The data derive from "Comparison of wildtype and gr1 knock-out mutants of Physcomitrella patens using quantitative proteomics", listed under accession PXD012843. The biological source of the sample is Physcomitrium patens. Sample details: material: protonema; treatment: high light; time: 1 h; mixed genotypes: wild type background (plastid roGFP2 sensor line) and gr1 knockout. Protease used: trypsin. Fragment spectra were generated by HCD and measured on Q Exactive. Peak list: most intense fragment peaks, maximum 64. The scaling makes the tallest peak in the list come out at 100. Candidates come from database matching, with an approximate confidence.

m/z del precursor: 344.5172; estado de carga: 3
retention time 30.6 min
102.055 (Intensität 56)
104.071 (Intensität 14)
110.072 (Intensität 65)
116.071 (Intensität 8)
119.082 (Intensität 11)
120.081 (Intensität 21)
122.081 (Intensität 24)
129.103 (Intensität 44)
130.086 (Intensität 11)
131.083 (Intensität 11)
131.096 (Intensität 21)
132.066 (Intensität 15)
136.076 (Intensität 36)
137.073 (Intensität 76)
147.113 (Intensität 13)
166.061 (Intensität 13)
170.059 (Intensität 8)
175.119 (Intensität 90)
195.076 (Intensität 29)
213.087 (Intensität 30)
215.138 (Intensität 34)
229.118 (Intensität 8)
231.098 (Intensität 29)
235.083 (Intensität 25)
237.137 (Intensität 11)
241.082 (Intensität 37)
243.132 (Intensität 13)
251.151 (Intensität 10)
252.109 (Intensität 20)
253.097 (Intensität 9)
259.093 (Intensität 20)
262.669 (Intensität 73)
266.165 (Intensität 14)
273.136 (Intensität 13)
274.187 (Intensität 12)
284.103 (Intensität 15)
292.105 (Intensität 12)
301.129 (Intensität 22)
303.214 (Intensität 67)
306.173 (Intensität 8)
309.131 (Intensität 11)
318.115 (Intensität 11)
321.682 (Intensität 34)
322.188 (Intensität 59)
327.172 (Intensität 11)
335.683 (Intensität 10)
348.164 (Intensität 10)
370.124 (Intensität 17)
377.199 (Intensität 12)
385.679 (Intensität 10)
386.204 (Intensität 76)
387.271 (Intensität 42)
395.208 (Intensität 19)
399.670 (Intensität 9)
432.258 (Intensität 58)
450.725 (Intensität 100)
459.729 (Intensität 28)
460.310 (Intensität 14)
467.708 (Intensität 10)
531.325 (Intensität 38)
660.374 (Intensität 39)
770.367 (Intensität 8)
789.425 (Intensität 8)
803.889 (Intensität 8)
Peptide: LEEEVEKR (99%)
PTMs: none | Precursor mass error: +0.3 ppm | Share of listed intensity explained: 39% | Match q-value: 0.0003 | Protein: Rhodanese domain-containing protein (LOC112287651, A9SUK7) | Residues: 415-422 | Residues the ladder does not order: none
Annotated peaks: 175.12 [y1], 303.21 [y2], 432.26 [y3], 531.33 [y4], 266.17 [y4 2+], 660.37 [y5], 395.21 [y6 2+], 459.73 [y7 2+], 243.13 [b2], 321.68 [y5-H2O 2+], 386.20 [y6-H2O 2+], 450.73 [y7-H2O 2+], 215.14 [a2], 102.06 [immonium E]